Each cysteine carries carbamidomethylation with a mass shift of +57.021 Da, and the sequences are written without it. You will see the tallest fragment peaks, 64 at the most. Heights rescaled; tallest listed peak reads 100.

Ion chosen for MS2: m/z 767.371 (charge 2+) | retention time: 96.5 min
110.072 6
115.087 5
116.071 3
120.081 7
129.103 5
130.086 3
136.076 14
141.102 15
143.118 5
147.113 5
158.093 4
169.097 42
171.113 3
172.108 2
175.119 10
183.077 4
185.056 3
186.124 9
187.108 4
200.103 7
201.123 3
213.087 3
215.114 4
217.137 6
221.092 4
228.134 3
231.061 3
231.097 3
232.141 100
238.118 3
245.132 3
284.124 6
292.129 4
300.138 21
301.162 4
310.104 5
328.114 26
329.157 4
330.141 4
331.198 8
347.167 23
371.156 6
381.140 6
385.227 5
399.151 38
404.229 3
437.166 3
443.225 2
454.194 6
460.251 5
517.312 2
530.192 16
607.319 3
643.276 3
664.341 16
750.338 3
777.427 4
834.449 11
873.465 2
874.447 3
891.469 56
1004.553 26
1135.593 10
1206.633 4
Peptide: DDPAMIGGIGFLN[Deamidated]GR
ID confidence: 0.99
Runners-up: n/a
Formula: C66H104N18O22S | Intensity explained: 81% | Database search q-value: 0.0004 | Protein match: Acetyl-coenzyme A carboxylase carboxyl transferase subunit alpha (accA, Q99TG3) | Organism: Staphylococcus aureus | Observed mass: 1532.727 Da | Stretches of unproven order: none
Ion assignments:
- 175.119: y1+
- 232.141: y2+
- 347.167: y3+
- 460.251: y4+
- 607.319: y5+
- 664.341: y6+
- 777.427: y7+
- 834.449: y8+
- 891.469: y9+
- 1004.553: y10+
- 1135.593: y11+
- 1206.633: y12+
- 231.061: b2+
- 328.114: b3+
- 399.151: b4+
- 530.192: b5+
- 643.276: b6+
- 158.093: y1-NH3+
- 215.114: y2-NH3+
- 329.157: y3-H2O+
- 330.141: y3-NH3+
- 443.225: y4-NH3+
- 874.447: y9-NH3+
- 310.104: b3-H2O+
- 381.140: b4-H2O+
- 371.156: a4+
- 141.102: internal-PA-CO
- 143.118: internal-IG-CO
- 169.097: internal-PA
- 171.113: internal-IG
- 213.087: internal-DP
- 217.137: internal-MI-CO
- 228.134: internal-IGG
- 245.132: internal-MI
- 284.124: internal-DPA
- 300.138: internal-PAM
- 120.081: immonium F

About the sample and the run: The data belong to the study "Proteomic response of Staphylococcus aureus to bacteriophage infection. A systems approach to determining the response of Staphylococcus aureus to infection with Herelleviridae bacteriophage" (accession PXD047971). The biological source of the sample is Staphylococcus aureus. Sample details: strain: SA191REV (sequence type 239); material: cells; medium: LB. Enzymatic digestion was performed using trypsin. Data acquired on Q Exactive HF.